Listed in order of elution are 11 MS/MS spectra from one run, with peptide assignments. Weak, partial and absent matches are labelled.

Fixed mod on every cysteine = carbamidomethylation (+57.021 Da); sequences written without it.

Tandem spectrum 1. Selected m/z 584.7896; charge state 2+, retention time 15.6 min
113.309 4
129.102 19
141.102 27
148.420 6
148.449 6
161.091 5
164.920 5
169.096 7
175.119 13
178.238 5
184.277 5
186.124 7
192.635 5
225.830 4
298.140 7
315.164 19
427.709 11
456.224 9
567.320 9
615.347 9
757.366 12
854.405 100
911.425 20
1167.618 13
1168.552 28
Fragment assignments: none
Peptide: unidentified

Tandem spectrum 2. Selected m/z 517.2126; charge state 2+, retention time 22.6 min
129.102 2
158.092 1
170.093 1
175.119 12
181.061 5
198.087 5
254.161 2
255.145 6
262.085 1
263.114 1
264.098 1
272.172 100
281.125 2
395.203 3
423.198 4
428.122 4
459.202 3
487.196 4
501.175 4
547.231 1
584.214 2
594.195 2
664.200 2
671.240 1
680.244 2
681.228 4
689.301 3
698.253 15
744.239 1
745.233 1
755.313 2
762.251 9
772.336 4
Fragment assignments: none
Peptide: none found

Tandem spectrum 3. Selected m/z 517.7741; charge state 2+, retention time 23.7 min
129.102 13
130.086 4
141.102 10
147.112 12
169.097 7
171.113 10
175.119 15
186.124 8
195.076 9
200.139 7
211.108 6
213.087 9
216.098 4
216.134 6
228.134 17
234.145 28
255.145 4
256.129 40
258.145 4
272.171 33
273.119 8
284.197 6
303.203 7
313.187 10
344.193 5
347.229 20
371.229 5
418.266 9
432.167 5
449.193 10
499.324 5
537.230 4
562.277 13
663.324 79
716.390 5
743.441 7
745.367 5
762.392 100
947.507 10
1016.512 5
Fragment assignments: none
Peptide: unassigned

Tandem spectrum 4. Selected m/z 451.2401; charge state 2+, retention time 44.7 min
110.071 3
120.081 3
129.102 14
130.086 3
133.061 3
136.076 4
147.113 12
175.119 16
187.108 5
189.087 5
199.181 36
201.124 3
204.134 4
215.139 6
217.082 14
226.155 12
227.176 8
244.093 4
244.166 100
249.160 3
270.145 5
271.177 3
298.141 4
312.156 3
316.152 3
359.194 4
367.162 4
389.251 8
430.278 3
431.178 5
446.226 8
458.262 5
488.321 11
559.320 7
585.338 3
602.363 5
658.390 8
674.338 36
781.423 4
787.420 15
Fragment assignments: y(1) (175.12) | y(4) (430.28) | y(5) (559.32) | y(6) (658.39) | b(2) (244.09) | y(2)-NH3 (271.18)
Peptide: DQVEAALR
Chance of being right: 70%
Close rivals: none in contention
Likely interfering peptide: ILSEVDPK (2+, m/z 450.76): y(1) (147.11) | b(2) (227.18) | y(2) (244.17) | y(3) (359.19) | y(4) (458.26) | y(6) (674.34) | y(7) (787.42)

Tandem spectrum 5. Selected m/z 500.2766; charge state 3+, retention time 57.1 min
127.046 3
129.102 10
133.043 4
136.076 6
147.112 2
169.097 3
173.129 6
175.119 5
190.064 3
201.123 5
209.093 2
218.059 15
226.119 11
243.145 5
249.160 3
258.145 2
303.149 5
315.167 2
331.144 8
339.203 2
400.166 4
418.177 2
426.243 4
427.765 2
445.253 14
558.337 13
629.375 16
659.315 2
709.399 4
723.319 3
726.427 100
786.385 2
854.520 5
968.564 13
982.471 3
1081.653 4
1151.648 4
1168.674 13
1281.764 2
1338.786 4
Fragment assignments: y(1) (175.12) | y(4) (445.25) | y(5) (558.34) | y(6) (629.38) | y(7) (726.43) | y(8) (854.52) | y(8) 2+ (427.77) | y(9) (968.56) | y(10) (1081.65) | y(11) (1168.67) | y(12) (1281.76) | y(13) (1338.79) | b(2) (218.06) | b(3) (331.14) | b(4) (418.18) | y(7)-NH3 (709.40) | y(11)-NH3 (1151.65) | b(4)-H2O (400.17) | a(1) (133.04) | a(2) (190.06) | a(3) (303.15) | PA internal (169.10) | IS-CO internal (173.13) | IS internal (201.12) | NK internal (243.15) | GIS internal (258.15) | SLN internal (315.17) | PALG internal (339.20)
Peptide: CGISLNKPALGVNR
Chance of being right: 99%
Close rivals: none in contention
Formula: C63H111N21O19S
Intensity explained: 84%
Protein match: Thiolase N-terminal domain-containing protein (g.26130, A0A1B6GZ17)
Protein positions: 79-92
Order not fixed by the main ion series: G11-N13

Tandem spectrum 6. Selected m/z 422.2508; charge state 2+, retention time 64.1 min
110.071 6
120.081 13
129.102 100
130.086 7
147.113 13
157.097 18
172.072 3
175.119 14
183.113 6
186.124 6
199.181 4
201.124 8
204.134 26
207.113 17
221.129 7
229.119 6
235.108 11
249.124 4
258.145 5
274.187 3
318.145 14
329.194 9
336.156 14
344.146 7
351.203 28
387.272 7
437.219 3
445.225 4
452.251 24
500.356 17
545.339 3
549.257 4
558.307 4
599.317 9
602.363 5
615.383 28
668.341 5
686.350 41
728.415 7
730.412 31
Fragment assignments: y(1) (175.12) | y(2) (274.19) | y(3) (387.27) | y(4) (500.36) | y(5) (615.38) | y(6) (730.41) | b(2) (229.12) | b(3) (344.15) | a(2) (201.12)
Peptide: LDDLLVR
Chance of being right: 95%
Close rivals: none in contention
Formula: C37H66N10O12
Intensity explained: 23%
Protein match: Adenylate kinase (Ak2, A0A1B6F5R1)
Protein positions: 114-120
Order not fixed by the main ion series: none
Likely interfering peptide: GVSFTFGK (2+, m/z 421.72): y(1) (147.11) | b(2) (157.10) | y(2) (204.13) | y(3) (351.20) | y(4) (452.25) | y(5) (599.32) | y(6) (686.35)

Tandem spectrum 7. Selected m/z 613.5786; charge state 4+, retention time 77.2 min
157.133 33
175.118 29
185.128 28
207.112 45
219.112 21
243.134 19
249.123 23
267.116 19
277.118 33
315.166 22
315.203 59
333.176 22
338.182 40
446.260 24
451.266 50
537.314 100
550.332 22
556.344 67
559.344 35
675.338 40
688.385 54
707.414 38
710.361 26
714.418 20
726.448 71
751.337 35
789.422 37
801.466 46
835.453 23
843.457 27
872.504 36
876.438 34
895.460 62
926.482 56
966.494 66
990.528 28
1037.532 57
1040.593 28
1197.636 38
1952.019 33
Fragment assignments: y(10) (1197.64) | y(18) (1952.02) | y(7)-H2O (789.42)
Peptide: EAVSIPSVSGVIDHRPDVVTM[+15.9949]VK
Chance of being right: 60%
Close rivals: none in contention
Likely interfering peptide: LVSHVSTGGGAALELLEGK (3+, m/z 613.34): y(3) (333.18) | y(4) (446.26) | y(5) (559.34) | y(6) (688.39) | y(8) (872.50) | b(10) (895.46) | b(11) (966.49) | b(12) (1037.53)

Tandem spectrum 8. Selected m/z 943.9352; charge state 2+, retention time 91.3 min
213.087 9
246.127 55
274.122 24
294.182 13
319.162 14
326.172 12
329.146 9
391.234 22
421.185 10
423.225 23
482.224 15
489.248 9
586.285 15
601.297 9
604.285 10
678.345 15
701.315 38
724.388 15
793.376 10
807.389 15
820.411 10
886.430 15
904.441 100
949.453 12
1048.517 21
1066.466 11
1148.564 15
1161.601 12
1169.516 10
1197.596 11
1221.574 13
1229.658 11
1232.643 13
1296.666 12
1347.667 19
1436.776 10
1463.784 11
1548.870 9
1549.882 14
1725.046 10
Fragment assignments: y(11) 2+ (601.30) | b(8) (886.43) | b(11) (1169.52) | y(6)-NH3 (701.32)
Peptide: [+42.0106]-SPESDKTVDAPENAEQK
Chance of being right: 25%
Close rivals: none in contention

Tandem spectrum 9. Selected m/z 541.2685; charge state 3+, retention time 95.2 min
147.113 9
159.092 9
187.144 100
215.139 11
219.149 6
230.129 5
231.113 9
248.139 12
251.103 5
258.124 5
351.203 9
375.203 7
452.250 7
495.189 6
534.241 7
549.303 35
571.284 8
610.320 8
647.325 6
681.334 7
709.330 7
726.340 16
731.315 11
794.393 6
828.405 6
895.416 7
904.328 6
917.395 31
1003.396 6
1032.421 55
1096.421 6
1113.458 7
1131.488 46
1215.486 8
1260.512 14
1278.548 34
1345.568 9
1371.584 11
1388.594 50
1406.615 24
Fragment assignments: y(1) (147.11) | y(4) (534.24) | y(5) (647.33) | y(6) (794.39) | b(6) (681.33) | b(7) (828.41)
Peptide: ADHPFLFFIEEEK
Chance of being right: 90%
Close rivals: none in contention
Formula: C78H108N16O22
Intensity explained: 6%
Protein match: Serpin domain-containing protein (g.31304, A0A1B6FDQ0)
Protein positions: 214-226
Order not fixed by the main ion series: A1-L6

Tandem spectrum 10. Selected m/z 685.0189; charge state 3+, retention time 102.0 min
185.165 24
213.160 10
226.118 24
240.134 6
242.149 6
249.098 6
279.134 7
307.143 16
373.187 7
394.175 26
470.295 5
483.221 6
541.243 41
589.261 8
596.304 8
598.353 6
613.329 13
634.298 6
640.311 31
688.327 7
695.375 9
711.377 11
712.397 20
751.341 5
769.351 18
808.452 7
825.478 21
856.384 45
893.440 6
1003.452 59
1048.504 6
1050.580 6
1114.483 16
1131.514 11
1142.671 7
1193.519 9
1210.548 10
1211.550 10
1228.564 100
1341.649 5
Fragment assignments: y(2) (307.14) | y(3) (394.18) | y(4) (541.24) | y(5) (640.31) | y(6) (769.35) | y(7) (856.38) | y(8) (1003.45) | y(9) (1131.51) | y(10) (1228.56) | y(11) (1341.65) | b(2) (213.16) | b(5) (470.30) | b(6) (598.35) | b(7) (712.40) | b(8) (825.48) | y(6)-H2O (751.34) | y(9)-NH3 (1114.48) | y(10)-H2O (1210.55) | b(7)-NH3 (695.38) | b(8)-NH3 (808.45) | a(2) (185.17) | PQ internal (226.12) | LQ internal (242.15) | PQF internal (373.19) | PQFSE internal (589.26) | PQFSEV internal (688.33) | y(10)-H2O M+1 (1211.55)
Peptide: VIGSLQNLPQFSEVFSCK
Chance of being right: 99%
Close rivals: none in contention
Formula: C92H145N23O28S
Intensity explained: 85%
Protein match: Peptidase M13 C-terminal domain-containing protein (g.26127, A0A1B6EU82)
Protein positions: 602-619
Order not fixed by the main ion series: V1-I2, G3-L5, C17-K18

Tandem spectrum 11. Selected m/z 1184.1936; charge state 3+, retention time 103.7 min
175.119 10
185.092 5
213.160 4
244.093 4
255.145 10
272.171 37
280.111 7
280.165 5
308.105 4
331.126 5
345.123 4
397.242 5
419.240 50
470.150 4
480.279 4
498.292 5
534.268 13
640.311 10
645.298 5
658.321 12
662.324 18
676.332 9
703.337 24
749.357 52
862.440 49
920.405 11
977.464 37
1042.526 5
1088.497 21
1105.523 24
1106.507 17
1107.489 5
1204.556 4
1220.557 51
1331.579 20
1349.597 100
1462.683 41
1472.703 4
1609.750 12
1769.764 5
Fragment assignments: y(1) (175.12) | y(2) (272.17) | y(3) (419.24) | y(4) (534.27) | y(5) (662.32) | y(6) (749.36) | y(7) (862.44) | y(8) (977.46) | y(9) (1105.52) | y(10) (1220.56) | y(11) (1349.60) | y(12) (1462.68) | y(13) (1609.75) | y(14) (1769.76) | b(2) (213.16) | b(6) (676.33) | y(2)-NH3 (255.15) | y(5)-NH3 (645.30) | y(9)-NH3 (1088.50) | y(11)-H2O (1331.58) | b(4)-H2O (397.24) | b(5)-H2O (498.29) | b(6)-H2O (658.32) | b(10)-H2O (1042.53) | PS internal (185.09) | DQ internal (244.09) | CF-CO internal (280.11) | CF internal (308.11) | SQD internal (331.13) | CPS internal (345.12)
Peptide: VLTTTCPSLSYQEDADCFIEDQDLSQDFPR
Chance of being right: 99%
Close rivals: none in contention
Formula: C151H228N38O57S2
Intensity explained: 88%
Protein match: Single domain-containing protein (g.23938, A0A1B6GH49)
Protein positions: 236-265
Order not fixed by the main ion series: V1-L2, T3-C6, P7-D16

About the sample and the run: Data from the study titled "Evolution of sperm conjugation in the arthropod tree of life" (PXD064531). Experimental condition: organism: Cuerna striata; material: spermatostyles (pooled from several males); extract: SDS-PAGE gel slice, in-gel tryptic digest; fraction: gel slice 3. Proteolysis: trypsin. Instrument for these spectra: Orbitrap Fusion Lumos.